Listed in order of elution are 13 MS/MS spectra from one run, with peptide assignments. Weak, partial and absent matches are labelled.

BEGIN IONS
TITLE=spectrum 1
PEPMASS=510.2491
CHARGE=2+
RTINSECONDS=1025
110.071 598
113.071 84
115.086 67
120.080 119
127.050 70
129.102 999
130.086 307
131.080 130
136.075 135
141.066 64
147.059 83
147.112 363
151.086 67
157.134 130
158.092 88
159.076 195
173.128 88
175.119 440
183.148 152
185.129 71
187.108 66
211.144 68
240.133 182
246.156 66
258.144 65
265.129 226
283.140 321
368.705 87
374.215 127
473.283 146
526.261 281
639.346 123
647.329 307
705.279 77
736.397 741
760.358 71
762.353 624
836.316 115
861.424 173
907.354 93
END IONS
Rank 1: GTVDC[+71.0371]VQAR (prob. 90%)
Observed mass: 1018.484 Da
Peak identities:
- a2, 131.080
- b2-H2O, 141.066
- y1-NH3, 158.092
- b2, 159.076
- y1, 175.119
- b3-H2O, 240.133
- y2, 246.156
- b3, 258.144
- y3, 374.215
- y4, 473.283
- y5, 647.329
- y6, 762.353
- y7, 861.424

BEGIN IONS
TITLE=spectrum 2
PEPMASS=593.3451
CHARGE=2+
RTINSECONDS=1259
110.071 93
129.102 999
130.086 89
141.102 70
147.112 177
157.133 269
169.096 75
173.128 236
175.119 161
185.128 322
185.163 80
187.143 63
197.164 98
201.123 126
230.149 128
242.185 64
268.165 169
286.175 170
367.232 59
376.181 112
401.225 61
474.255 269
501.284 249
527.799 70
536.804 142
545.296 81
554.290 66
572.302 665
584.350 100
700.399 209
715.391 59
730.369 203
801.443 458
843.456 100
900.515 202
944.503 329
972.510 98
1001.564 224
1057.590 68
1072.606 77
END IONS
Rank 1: KITIGQAPTEK (prob. 99%)
Observed mass: 1184.676 Da
Order not fixed by the main ion series: G5-Q6, P8-E10
Peak identities:
- y1-H2O, 129.102
- y1-NH3, 130.086
- y1, 147.112
- b2, 242.185
- y4, 474.255
- y5, 545.296
- prec-H2O(2+), 584.350
- y7, 730.369
- y8, 843.456
- y9, 944.503
- y10, 1057.590

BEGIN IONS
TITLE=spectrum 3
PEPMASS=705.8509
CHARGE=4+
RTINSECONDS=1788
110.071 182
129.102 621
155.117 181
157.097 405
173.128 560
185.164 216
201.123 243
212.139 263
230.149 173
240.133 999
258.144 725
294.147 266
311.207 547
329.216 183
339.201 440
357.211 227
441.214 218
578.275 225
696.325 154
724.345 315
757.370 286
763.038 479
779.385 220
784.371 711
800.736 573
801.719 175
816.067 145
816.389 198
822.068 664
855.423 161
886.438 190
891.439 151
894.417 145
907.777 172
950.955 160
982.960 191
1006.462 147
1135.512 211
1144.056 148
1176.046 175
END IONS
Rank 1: VGTVIGSNKLEQM[+15.9949]PSKEDAIEHFM[+15.9949]K (prob. 99%)
Observed mass: 2819.374 Da
Order not fixed by the main ion series: G6-K9, L10-M13, P14-K16, A19-E21, M24-K25
Peak identities:
- imm(H), 110.071
- a2, 129.102
- b2, 157.097
- TV-CO internal, 173.128
- TV internal, 201.123
- a3, 230.149
- b3-H2O, 240.133
- b3, 258.144
- y2, 294.147
- a4, 329.216
- b4-H2O, 339.201
- b4, 357.211
- y3, 441.214
- y4, 578.275
- y12(2+), 724.345
- y20(3+), 784.371
- y21(3+), 822.068
- y7, 891.439
- y24(3+), 907.777
- y16-CH4SO(2+), 950.955
- y16(2+), 982.960
- y8, 1006.462
- y9, 1135.512
- y20-CH4SO(2+), 1144.056
- y20(2+), 1176.046

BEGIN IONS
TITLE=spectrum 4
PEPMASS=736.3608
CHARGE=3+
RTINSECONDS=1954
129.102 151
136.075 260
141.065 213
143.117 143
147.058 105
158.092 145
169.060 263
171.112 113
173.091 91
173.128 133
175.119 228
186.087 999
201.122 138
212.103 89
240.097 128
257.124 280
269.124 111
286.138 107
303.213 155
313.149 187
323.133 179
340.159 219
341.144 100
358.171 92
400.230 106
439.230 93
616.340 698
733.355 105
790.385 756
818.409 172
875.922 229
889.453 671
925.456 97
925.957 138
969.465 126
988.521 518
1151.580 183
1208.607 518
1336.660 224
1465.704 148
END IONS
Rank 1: ANATVDGLEQGYVVC[+71.0371]PSEKR (prob. 90%)
Observed mass: 2206.061 Da
Peak identities:
- imm(Y), 136.075
- GL-CO internal, 143.117
- a2, 158.092
- b2-NH3, 169.060
- GL internal, 171.112
- AT internal, 173.091
- TV-CO internal, 173.128
- y1, 175.119
- b2, 186.087
- TV internal, 201.122
- b3-NH3, 240.097
- b3, 257.124
- DGL internal, 286.138
- y2, 303.213
- b4-H2O, 340.159
- b4-NH3, 341.144
- b4, 358.171
- b5-H2O, 439.230
- y5, 616.340
- y12(2+), 733.355
- y6, 790.385
- y14(2+), 818.409
- y15(2+), 875.922
- y7, 889.453
- y16(2+), 925.456
- y16(2+)+i, 925.957
- y8, 988.521
- y9, 1151.580
- y10, 1208.607
- y11, 1336.660
- y12, 1465.704

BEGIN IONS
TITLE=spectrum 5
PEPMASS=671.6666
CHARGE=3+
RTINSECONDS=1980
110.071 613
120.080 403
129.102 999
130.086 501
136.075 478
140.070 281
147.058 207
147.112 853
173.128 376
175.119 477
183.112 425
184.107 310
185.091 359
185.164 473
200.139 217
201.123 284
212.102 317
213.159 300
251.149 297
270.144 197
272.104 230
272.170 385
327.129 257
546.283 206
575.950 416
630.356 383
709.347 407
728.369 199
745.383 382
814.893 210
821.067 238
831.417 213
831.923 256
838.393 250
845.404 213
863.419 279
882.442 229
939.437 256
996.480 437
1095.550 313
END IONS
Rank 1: LSSPC[+71.0371]IM[+15.9949]VVNHDASSIPR (prob. 90%)
Observed mass: 2011.978 Da
Peak identities:
- imm(H), 110.071
- a2, 173.128
- y1, 175.119
- b2-H2O, 183.112
- b2, 201.123
- b3-H2O, 270.144
- y2, 272.170
- y15(3+), 575.950
- y6, 630.356
- y7, 745.383
- y14(2+), 814.893
- y15-CH4SO(2+), 831.417
- y15-CH4SO(2+)+i, 831.923
- y15(2+), 863.419
- y8, 882.442
- y9, 996.480
- y10, 1095.550

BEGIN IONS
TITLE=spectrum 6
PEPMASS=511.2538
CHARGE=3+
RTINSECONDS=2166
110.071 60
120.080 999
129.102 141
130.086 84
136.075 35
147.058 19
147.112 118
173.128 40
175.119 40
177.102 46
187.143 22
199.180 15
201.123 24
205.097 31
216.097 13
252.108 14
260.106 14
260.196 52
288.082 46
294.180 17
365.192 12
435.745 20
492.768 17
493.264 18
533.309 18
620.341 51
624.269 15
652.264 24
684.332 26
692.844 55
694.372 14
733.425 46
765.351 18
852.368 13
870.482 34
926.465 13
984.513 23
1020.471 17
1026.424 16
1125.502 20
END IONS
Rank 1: FGDDLNHISC[+71.0371]VIK (prob. 90%)
Observed mass: 1530.740 Da
Peak identities:
- imm(H), 110.071
- imm(F), 120.080
- y1-H2O, 129.102
- y1-NH3, 130.086
- y1, 147.112
- IS-CO internal, 173.128
- a2, 177.102
- IS internal, 201.123
- b2, 205.097
- NH internal, 252.108
- y2, 260.196
- GDD internal, 288.082
- LNH internal, 365.192
- y7(2+), 435.745
- y8(2+), 492.768
- y8(2+)+i, 493.264
- y4, 533.309
- y5, 620.341
- y12(2+), 692.844
- y6, 733.425
- y7, 870.482

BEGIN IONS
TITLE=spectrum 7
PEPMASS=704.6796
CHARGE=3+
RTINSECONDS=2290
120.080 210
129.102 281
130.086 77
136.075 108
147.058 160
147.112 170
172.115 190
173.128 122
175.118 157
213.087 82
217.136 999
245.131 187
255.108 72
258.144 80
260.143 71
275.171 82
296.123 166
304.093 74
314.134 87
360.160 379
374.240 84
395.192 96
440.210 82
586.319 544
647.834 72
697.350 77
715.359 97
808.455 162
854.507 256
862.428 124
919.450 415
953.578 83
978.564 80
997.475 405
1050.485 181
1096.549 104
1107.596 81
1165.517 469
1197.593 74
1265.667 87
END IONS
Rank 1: ANC[+71.0371]IDSTASAEAVFASEVKK (prob. 90%)
Observed mass: 2111.017 Da
Peak identities:
- imm(F), 120.080
- y1-H2O, 129.102
- y1-NH3, 130.086
- y1, 147.112
- y7, 808.455
- y9, 978.564
- y10, 1107.596
- y12, 1265.667
Looks chimeric with: MIDMGFEPDVQK (2+), giving b2 245.131, y2 275.171, b3 360.160, y3 374.240, y5 586.319, y6 715.359, y7 862.428, y8 919.450, y9 1050.485, y10 1165.517

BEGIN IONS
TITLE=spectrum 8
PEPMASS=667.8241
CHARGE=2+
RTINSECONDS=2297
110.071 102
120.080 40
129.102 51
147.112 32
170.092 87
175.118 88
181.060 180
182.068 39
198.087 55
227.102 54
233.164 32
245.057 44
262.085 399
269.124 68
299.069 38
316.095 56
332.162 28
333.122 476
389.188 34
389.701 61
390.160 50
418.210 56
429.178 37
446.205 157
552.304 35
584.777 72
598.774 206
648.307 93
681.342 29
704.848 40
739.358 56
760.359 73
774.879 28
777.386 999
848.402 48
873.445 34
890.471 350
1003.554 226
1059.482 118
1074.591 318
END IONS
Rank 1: NC[+71.0371]ILADEMGLGK (prob. 50%) / something else (prob. 50%)
Observed mass: 1333.634 Da
Peak identities:
- y1-H2O, 129.102
- y1, 147.112

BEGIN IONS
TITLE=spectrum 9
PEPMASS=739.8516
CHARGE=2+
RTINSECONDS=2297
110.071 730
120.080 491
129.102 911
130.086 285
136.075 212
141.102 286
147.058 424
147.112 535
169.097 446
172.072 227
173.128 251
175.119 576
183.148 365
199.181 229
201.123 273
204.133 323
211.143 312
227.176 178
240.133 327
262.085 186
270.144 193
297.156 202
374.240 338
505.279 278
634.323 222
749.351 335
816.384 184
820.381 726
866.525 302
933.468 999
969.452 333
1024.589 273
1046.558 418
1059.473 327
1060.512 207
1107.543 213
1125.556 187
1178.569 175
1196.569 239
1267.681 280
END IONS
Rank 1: GNSC[+71.0371]ILADEMGLGK (prob. 90%)
Observed mass: 1477.689 Da
Peak identities:
- y1-H2O, 129.102
- y1-NH3, 130.086
- y1, 147.112
- b2, 172.072
- y2, 204.133
- y4, 374.240
- y5, 505.279
- y6, 634.323
- y7, 749.351
- y8, 820.381
- y9, 933.468
- y10, 1046.558

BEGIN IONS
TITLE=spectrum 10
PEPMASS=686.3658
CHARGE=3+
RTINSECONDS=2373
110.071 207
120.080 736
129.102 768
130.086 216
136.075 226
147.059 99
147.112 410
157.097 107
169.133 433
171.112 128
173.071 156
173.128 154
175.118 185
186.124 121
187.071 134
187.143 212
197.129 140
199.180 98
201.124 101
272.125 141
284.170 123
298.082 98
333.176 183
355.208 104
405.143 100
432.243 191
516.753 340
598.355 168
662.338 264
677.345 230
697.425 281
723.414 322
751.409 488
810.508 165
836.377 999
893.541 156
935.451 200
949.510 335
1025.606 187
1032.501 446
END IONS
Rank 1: ADLGKIVLTNPVC[+71.0371]TEVGEK (prob. 90%)
Observed mass: 2056.076 Da
Peak identities:
- y1-H2O, 129.102
- y1-NH3, 130.086
- y1, 147.112
- VG internal, 157.097
- PV-CO internal, 169.133
- LG internal, 171.112
- GK internal, 186.124
- b2, 187.071
- PV internal, 197.129
- y3, 333.176
- C[+71.0371]TE internal, 405.143
- y4, 432.243
- y9(2+), 516.753
- b6, 598.355
- y6, 662.338
- b7, 697.425
- b8, 810.508
- y7, 836.377
- b9-H2O, 893.541
- y8, 935.451
- b10, 1025.606
- y9, 1032.501

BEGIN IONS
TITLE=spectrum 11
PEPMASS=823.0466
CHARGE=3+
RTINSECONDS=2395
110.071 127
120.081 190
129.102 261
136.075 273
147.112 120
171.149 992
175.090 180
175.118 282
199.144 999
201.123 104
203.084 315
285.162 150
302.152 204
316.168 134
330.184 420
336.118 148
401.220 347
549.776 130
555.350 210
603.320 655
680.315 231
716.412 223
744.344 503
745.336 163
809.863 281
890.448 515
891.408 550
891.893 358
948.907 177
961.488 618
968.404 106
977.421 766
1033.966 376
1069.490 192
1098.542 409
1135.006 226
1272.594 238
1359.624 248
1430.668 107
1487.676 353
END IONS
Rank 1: VVMALGDYMGASC[+71.0371]HAC[+71.0371]IGGTNVR (prob. 90%)
Observed mass: 2466.118 Da
Peak identities:
- imm(H), 110.071
- imm(Y), 136.075
- a2, 171.149
- MA-CO internal, 175.090
- y1, 175.118
- b2, 199.144
- MA internal, 203.084
- VMA internal, 302.152
- MAL internal, 316.168
- b3, 330.184
- GDY internal, 336.118
- b4, 401.220
- y10(2+), 549.776
- y6, 603.320
- y12(2+), 680.315
- y7, 716.412
- y14(2+), 744.344
- y15(2+), 809.863
- y8, 890.448
- y16(2+), 891.408
- y17(2+), 948.907
- y9, 961.488
- y18-H2O(2+), 968.404
- y18(2+), 977.421
- y19(2+), 1033.966
- y20(2+), 1069.490
- y10, 1098.542
- y21(2+), 1135.006
- y11, 1272.594
- y12, 1359.624
- y13, 1430.668
- y14, 1487.676

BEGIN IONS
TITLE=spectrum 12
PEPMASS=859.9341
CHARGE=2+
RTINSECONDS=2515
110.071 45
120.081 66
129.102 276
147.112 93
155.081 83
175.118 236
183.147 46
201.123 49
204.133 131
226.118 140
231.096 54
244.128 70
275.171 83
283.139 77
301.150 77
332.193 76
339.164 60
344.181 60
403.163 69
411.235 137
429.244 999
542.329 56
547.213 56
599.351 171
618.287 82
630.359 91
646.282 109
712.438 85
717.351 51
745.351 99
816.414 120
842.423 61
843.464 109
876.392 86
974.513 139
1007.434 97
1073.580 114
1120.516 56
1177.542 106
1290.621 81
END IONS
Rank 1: KDC[+71.0371]EVVMMIGLPGAGK (prob. 90%)
Observed mass: 1717.854 Da
Peak identities:
- y1-H2O, 129.102
- y1, 147.112
- PG internal, 155.081
- y2, 204.133
- b2-H2O, 226.118
- b2, 244.128
- y3, 275.171
- PGAG internal, 283.139
- y4, 332.193
- C[+71.0371]EV internal, 403.163
- y5, 429.244
- y6, 542.329
- b4, 547.213
- y7, 599.351
- a5, 618.287
- b5, 646.282
- y8, 712.438
- b6, 745.351
- y9, 843.464
- b7, 876.392
- y10, 974.513
- b8, 1007.434
- y11, 1073.580
- b9, 1120.516
- b10, 1177.542
- b11, 1290.621

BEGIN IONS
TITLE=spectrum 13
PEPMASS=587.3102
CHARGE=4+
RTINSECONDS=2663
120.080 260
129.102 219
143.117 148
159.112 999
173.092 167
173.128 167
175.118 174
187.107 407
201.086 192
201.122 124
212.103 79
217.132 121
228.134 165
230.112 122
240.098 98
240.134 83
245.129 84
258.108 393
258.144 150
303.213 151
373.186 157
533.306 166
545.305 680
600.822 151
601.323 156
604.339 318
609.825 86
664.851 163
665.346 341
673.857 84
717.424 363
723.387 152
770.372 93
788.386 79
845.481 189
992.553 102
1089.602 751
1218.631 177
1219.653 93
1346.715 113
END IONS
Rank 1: SVAEGLSGSLVQEPFQLATEKR (prob. 99%)
Observed mass: 2345.212 Da
Order not fixed by the main ion series: S1-V2, E4-L10, T19-E20
Peak identities:
- imm(F), 120.080
- a2, 159.112
- AT internal, 173.092
- LS-CO internal, 173.128
- y1, 175.118
- b2, 187.107
- AE internal, 201.086
- LS internal, 201.122
- PF-CO internal, 217.132
- VQ internal, 228.134
- QE-CO internal, 230.112
- QE-H2O internal, 240.098
- b3-H2O, 240.134
- PF internal, 245.129
- QE internal, 258.108
- b3, 258.144
- y2, 303.213
- PFQ internal, 373.186
- y4, 533.306
- y9(2+), 545.305
- y10-H2O(2+), 600.822
- y10-H2O(2+)+i, 601.323
- y5, 604.339
- y10(2+), 609.825
- y11-H2O(2+), 664.851
- y11-NH3(2+), 665.346
- y11(2+), 673.857
- y6, 717.424
- y12(2+), 723.387
- b9-H2O, 770.372
- y7, 845.481
- y8, 992.553
- y9, 1089.602

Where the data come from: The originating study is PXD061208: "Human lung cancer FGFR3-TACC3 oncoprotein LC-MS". Species sampled: Homo sapiens. The study looks for interaction partners that may mediate oncogenesis driven by the FGFR3-TACC3 fusion in lung cancer. FLAG immunoprecipitates from A549 cells expressing FGFR3 or one of two FGFR3-TACC3 fusion variants (FTS, FTL) were analysed by label-free quantitative proteomics. Sample conditions: strain: A549; material: cell lysate immunoprecipitate; genotype: FGFR3 overexpression; extract: anti-FLAG immunoprecipitation. Proteins were subjected to digestion with trypsin. The measurements used Orbitrap Exploris 480 as the mass spectrometer and HCD for fragmentation.